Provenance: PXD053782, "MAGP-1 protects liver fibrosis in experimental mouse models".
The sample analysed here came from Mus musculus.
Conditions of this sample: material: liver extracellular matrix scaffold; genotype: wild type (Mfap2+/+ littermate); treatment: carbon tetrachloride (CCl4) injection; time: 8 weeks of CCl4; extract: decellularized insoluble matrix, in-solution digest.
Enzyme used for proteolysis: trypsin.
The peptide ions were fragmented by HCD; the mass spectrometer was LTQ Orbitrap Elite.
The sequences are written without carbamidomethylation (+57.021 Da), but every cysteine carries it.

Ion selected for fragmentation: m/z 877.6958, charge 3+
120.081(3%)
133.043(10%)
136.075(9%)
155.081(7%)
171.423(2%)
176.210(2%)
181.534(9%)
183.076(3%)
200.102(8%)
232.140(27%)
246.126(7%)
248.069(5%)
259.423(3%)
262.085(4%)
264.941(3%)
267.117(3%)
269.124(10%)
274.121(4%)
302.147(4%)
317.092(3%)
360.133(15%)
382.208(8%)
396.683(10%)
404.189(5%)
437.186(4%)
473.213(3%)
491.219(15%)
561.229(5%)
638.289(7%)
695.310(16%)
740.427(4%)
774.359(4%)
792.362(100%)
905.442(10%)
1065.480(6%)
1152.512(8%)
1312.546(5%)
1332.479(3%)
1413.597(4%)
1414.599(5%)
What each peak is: 232.140 [y2]; 404.189 [y4]; 491.219 [y5]; 638.289 [y6]; 695.310 [y7]; 792.362 [y8]; 396.683 [y8^2+]; 905.442 [y9]; 1065.480 [y10]; 1152.512 [y11]; 1312.546 [y12]; 1413.597 [y13]; 200.102 [b2]; 360.133 [b3]; 473.213 [b4]; 774.359 [y8-H2O]; 183.076 [b2-NH3]; 155.081 [int(PG)]; 246.126 [int(CI-CO)]; 248.069 [int(CS)]; 262.085 [int(TC)]; 274.121 [int(CI)]; 302.147 [int(PGF)]; 437.186 [int(CIY)]; 561.229 [int(PGFSGD)]; 120.081 [imm. F]; 133.043 [imm. C(cam)]; 136.075 [imm. Y]; 1414.599 [y13 13C]
Proposed peptide: AQCIYMGGSSYTCSCLPGFSGDGR, 99%
Modifications: only the fixed ones; Theoretical neutral mass: 2630.0658 Da; Intensity explained: 86%; Cleavages seen: 14 of 23; Organism: Mus musculus